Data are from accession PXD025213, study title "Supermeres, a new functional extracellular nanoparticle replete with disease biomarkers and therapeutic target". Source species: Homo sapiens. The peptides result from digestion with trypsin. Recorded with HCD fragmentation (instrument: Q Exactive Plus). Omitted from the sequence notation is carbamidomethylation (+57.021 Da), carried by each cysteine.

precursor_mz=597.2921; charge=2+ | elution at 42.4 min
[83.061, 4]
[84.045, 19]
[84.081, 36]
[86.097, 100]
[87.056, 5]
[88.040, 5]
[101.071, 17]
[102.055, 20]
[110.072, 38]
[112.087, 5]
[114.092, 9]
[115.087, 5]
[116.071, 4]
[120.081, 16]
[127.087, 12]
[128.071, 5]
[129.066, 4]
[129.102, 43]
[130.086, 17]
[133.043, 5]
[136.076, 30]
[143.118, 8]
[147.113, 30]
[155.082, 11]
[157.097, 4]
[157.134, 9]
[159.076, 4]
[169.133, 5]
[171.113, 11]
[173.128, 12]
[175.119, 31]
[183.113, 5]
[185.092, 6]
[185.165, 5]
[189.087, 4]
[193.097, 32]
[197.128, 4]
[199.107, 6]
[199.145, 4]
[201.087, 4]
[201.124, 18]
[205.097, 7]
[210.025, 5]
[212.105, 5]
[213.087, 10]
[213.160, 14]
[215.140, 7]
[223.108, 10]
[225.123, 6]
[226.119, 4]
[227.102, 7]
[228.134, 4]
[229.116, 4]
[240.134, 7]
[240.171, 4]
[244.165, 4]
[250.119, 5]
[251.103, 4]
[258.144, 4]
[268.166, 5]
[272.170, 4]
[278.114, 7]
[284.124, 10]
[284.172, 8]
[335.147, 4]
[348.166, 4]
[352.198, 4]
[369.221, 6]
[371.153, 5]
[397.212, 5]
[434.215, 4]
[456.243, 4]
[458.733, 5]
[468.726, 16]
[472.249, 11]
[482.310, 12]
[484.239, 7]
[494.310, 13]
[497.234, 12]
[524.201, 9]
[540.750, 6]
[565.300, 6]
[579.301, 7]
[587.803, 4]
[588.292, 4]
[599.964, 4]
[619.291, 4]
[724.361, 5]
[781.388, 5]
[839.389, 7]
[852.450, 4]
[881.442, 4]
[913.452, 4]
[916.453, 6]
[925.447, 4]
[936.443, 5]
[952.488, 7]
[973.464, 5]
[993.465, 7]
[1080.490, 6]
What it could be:
  LSGPDDDPLHK, 99%
Chemical formula: C51H80N14O19
Calculated monoisotopic mass: 1192.5724 Da
Precursor error: -2.3 ppm
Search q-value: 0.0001
Protein: Dipeptidyl peptidase 9 (DPP9, Q86TI2)
Location: 577-587
Organism: Homo sapiens
Residues whose order the peaks leave open: P8-L9
Marked peaks: 84.08: K-NH3 immonium | 86.10: L/I immonium | 88.04: D immonium | 110.07: H immonium | 129.10: y1-H2O | 130.09: y1-NH3 | 147.11: y1 | 173.13: a2 | 183.11: b2-H2O | 201.12: b2 | 240.13: b3-H2O | 258.14: b3 | 284.17: y2 | 468.73: y8++ | 494.31: y4 | 497.23: y9++ | 540.75: y10++ | 588.29: precursor-H2O++ | 724.36: y6 | 839.39: y7 | 936.44: y8 | 993.47: y9 | 1080.49: y10